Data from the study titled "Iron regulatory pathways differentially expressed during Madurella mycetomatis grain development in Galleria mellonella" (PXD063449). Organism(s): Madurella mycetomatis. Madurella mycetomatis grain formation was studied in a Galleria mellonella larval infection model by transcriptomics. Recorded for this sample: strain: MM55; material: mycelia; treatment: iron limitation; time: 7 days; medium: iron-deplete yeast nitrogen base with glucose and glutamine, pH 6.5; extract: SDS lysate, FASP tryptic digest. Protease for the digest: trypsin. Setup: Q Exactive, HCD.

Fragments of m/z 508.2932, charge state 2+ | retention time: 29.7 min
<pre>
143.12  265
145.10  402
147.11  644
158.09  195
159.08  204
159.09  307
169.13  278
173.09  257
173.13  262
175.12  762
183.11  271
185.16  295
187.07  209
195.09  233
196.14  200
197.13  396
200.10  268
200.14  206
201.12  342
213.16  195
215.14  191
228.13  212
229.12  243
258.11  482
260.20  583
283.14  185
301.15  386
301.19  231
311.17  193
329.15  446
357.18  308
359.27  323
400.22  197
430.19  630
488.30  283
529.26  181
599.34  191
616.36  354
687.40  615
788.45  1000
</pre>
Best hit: GGITAQEVLK (almost certain, 99%)
PTMs: none | Molecular formula: C44H78N12O15 | Theoretical neutral mass: 1014.5710 Da | Precursor error: +0.9 ppm | Backbone bonds with an ion: 7 of 9 | From protein: Ubiquitin-activating enzyme E1 1 (MMYC01_204846, A0A175W5A8) | Residues: 378-387 | Organism: Madurella mycetomatis | Termini: one end was not made by the enzyme
Peak labels: y1 147.11; a3 200.14; b3 228.13; y2 260.20; internal-TAQ-H2O 283.14; internal-TAQ 301.15; b4-H2O 311.17; internal-AQE 329.15; internal-QEV 357.18; y3 359.27; b5 400.22; internal-TAQE 430.19; y4 488.30; y5-NH3 599.34; y5 616.36; y6 687.40; y7 788.45